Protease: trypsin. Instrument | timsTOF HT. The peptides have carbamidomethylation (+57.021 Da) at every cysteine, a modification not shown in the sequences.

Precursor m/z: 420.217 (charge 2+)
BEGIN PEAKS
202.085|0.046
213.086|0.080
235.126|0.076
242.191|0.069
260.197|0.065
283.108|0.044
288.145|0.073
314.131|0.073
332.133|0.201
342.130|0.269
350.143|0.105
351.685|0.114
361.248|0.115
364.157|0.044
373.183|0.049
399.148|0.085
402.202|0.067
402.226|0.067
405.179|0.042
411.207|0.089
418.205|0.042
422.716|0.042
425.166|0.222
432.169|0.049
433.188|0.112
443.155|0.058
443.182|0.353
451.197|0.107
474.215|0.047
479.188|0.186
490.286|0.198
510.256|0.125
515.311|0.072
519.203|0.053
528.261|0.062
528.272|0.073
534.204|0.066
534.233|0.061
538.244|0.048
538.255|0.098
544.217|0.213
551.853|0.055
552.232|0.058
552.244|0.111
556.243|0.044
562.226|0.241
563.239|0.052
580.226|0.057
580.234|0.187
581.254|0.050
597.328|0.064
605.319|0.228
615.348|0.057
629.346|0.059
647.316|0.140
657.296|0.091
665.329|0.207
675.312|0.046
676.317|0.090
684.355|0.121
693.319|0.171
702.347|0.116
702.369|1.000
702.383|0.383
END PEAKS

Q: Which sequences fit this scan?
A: HPDETLK (secure)

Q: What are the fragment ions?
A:
702.37  y6+
342.13  internal PDE
562.23  b5-H2O+
605.32  y5+
665.33  a6+
332.13  b3-H2O+
490.29  y4+
580.23  b5+
479.19  b4+
693.32  b6+
684.36  y6-H2O+
361.25  y3+
351.69  y6++
552.24  a5+
350.14  b3+
411.21  precursor-H2O++
260.20  y2+
675.31  b6-H2O+

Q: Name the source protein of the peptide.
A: Uncharacterized protein (D1631_02955, A0A3M7LFL7), residues 9 to 15.

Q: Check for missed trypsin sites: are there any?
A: None present.

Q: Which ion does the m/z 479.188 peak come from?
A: Peak at m/z 479.188, assigned b4+: the first 4 residues (HPDE), charge 1+.